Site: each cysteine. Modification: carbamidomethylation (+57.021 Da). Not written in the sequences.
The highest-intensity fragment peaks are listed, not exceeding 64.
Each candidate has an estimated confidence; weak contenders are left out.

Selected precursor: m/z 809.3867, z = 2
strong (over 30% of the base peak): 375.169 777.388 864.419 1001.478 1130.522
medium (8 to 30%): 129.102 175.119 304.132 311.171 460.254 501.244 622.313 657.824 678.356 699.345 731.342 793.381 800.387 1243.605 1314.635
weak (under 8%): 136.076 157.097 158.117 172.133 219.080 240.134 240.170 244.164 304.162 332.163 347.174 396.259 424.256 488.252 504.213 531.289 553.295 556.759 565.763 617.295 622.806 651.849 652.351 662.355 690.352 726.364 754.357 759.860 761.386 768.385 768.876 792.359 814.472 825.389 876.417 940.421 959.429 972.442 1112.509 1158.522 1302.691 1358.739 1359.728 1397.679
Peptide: GVM[+15.9949]AIEHADFAGVER (prob. 99%)
Modifications: oxidation on M3
Monoisotopic mass: 1616.7617 Da
Mass error: -1.8 ppm
Matched intensity: 83%
Protein match: T-complex protein 1 subunit beta (CCT2, P78371)
Residues: 308-322
Protein's organism: Homo sapiens
Order not shown by the fragments: G1-V2, G12-V13
Marked peaks:
129.102,a2
157.097,b2
175.119,y1
219.080,internal M[+15.9949]A
240.134,b3-CH4SO
304.132,b3
304.162,y2
311.171,b4-CH4SO
332.163,internal M[+15.9949]AI
347.174,a4
375.169,b4
424.256,b5-CH4SO
460.254,y4
488.252,b5
501.244,y9 2+
531.289,y5
553.295,b6-CH4SO
556.759,y10-H2O 2+
565.763,y10 2+
617.295,b6
622.313,y11 2+
678.356,y6
690.352,b7-CH4SO
699.345,y13-CH4SO 2+
726.364,a7
731.342,y13 2+
754.357,b7
777.388,precursor-CH4SO 2+
793.381,y7
800.387,precursor-H2O 2+
825.389,b8
864.419,y8
876.417,b9-CH4SO
940.421,b9
1001.478,y9
1112.509,y10-H2O
1130.522,y10
1158.522,b11
1243.605,y11
1397.679,y13-CH4SO

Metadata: The sample comes from Homo sapiens. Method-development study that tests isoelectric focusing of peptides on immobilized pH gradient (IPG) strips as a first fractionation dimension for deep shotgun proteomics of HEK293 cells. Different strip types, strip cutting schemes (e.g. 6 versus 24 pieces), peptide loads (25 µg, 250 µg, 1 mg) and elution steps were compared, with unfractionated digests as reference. Experimental condition: run type: fraction series; strain: HEK293; material: cells; fraction: 06. The spectra were recorded with HCD fragmentation.